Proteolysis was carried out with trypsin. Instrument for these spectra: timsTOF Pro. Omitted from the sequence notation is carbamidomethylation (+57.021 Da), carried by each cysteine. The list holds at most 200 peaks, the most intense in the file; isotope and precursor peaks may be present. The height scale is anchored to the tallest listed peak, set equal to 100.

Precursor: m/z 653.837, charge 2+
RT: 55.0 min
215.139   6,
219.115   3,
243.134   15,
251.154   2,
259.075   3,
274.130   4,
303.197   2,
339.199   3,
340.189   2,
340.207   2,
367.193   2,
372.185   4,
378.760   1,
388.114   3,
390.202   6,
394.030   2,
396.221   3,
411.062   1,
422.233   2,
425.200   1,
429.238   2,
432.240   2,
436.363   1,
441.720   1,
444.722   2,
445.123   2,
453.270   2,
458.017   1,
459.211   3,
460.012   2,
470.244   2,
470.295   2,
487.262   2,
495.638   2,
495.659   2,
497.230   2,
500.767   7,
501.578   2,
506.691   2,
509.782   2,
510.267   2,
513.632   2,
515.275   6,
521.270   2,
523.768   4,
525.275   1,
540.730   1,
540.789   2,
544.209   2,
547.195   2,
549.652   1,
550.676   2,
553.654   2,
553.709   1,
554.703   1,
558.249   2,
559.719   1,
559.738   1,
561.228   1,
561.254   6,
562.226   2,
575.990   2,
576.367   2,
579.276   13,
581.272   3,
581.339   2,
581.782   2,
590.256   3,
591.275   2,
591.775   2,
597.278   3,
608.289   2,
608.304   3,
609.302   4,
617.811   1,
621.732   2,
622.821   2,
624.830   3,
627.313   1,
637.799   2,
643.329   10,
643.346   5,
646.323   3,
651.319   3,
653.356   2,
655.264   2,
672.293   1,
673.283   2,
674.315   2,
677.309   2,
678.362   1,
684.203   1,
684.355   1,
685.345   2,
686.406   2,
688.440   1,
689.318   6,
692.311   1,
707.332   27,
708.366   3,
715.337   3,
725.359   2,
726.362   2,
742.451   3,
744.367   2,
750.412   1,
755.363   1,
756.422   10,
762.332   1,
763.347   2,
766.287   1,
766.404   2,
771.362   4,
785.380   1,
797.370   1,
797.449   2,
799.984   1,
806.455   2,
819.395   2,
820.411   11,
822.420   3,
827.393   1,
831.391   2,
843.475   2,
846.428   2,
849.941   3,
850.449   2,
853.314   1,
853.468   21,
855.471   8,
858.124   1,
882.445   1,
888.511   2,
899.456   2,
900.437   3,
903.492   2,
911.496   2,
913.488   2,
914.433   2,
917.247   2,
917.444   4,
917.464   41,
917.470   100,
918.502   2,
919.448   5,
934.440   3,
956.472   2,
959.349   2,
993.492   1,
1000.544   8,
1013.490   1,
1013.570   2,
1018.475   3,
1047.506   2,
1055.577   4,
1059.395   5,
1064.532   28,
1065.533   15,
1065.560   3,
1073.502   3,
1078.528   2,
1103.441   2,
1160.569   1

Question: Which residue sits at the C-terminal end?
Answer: Lysine [K].

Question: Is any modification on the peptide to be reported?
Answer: Modified: yes (oxidation on M7).

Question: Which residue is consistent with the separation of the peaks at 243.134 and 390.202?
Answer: Spacing 147.068 -> phenylalanine (F), residue mass 147.068.

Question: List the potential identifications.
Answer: ELFPIQM(ox)EGVK
Conf.: 0.99

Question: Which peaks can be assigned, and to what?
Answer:
215.139	a2
243.134	b2
303.197	y3
339.199	internal PIQ
372.185	b3-18
390.202	b3
432.240	y4
487.262	b4
515.275	y5-64
523.768	y9-18(2+)
561.254	y5-18
579.276	y5
672.293	internal PIQM(ox)EG
689.318	y6-18
707.332	y6
756.422	y7-64
820.411	y7
853.468	y8-64
899.456	y8-18
900.437	y8-17
917.470	y8
1047.506	y9-17
1064.532	y9
1065.533	y9+i
1160.569	b10